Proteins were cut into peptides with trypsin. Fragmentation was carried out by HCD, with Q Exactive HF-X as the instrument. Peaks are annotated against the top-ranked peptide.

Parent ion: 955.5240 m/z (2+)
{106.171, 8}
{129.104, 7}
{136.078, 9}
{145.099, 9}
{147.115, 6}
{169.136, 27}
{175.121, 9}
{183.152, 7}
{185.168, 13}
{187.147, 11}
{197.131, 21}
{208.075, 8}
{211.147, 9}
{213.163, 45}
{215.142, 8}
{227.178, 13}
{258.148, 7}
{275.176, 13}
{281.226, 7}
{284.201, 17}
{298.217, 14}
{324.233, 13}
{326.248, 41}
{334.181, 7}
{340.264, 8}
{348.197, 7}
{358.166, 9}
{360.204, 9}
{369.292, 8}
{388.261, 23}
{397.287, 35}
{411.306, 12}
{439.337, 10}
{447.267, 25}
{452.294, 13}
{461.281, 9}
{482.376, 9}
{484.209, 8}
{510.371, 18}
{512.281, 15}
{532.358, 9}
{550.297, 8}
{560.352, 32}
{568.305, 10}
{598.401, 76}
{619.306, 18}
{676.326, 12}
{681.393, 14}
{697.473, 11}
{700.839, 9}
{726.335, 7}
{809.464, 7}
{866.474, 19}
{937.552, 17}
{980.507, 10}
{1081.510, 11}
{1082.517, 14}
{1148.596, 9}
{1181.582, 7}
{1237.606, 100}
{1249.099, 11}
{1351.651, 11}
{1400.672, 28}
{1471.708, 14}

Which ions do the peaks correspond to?
147.12 (y1), 512.28 (y4), 866.47 (y8), 1237.61 (y11), 619.31 (y11^2), 1400.67 (y12), 700.84 (y12^2), 1471.71 (y13), 213.16 (b2), 326.25 (b3), 439.34 (b4), 510.37 (b5), 129.10 (y1-18), 185.17 (a2), 482.38 (a5), 258.15 (internal-TGV), 298.22 (internal-ILA), 340.26 (internal-LIL), 348.20 (internal-LAY), 461.28 (internal-ILAY), 136.08 (imm. Y)

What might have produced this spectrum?
VLILAYPC(+57.02)NPTGVTYTK (0.99)

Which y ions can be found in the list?
y1, y4, y8, y11, y12 and y13.

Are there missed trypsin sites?
Missed sites: 0.

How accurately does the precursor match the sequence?
The expected m/z is 955.5082, making the error +16.5 ppm.